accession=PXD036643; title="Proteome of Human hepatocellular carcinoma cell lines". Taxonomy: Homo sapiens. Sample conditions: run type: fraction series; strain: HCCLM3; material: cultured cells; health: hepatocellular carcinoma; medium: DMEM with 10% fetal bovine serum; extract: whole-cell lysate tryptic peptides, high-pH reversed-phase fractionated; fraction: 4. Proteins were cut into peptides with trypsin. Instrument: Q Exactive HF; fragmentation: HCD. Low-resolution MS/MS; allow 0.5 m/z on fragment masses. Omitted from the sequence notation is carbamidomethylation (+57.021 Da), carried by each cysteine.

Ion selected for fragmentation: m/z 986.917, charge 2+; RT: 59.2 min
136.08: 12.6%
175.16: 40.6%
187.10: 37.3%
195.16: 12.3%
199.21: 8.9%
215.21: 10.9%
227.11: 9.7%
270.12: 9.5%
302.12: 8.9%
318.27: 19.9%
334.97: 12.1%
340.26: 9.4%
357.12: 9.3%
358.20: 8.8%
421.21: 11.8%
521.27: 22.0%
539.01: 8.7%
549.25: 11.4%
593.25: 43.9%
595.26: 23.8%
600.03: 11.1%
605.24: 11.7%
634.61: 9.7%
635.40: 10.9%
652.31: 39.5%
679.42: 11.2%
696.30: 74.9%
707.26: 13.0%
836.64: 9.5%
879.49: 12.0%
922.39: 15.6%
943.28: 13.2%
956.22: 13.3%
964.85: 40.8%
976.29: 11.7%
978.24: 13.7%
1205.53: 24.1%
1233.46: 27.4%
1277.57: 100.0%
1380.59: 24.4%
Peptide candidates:
* TLSPGDSFSTFDTPYCR + a sodium ion in place of a proton (+21.982 Da) (site open)	40%
Observed mass: 1971.819 Da
Fragment annotation: 136.08 is imm Y, 175.16 is y(1), 187.10 is a(2), 215.21 is b(2), 302.12 is b(3), 521.27 is y(8)-H2O++, 593.25 is b(6), 595.26 is y(4), 652.31 is a(7), 696.30 is y(5), 836.64 is y(14)++, 978.24 is parent-H2O++, 1277.57 is b(12), 1380.59 is y(11)